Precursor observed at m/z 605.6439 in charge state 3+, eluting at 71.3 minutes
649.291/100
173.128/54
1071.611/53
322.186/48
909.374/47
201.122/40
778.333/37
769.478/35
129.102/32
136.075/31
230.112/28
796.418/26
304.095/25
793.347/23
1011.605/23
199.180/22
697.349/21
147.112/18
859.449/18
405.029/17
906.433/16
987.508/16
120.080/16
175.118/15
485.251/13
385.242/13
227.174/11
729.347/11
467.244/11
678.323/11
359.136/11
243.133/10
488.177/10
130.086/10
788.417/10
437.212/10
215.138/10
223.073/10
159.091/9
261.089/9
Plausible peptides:
1. DLKPENVLLDAQM[Oxidation]NAK, 90%
PTMs: oxidation on M13
Formula: C77H131N21O27S
Monoisotopic mass: 1813.9244 Da
Bond coverage: 6 of 15
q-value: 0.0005
Taxon: Mus musculus
Observed mass: 1813.910 Da
Residues whose order the peaks leave open: D1-N6, A11-A15
Annotation:
129.102,y1-H2O
130.086,y1-NH3
147.112,y1
201.122,a2
678.323,y6
697.349,b6
729.347,y7-CH4SO
793.347,y7
796.418,b7
906.433,y8

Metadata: Species sampled: Mus musculus. Sample conditions: strain: C57BL/6J; material: quadriceps muscle; extract: multiplexed kinase inhibitor bead enrichment. The protease here was trypsin. Acquisition: HCD on Q Exactive HF.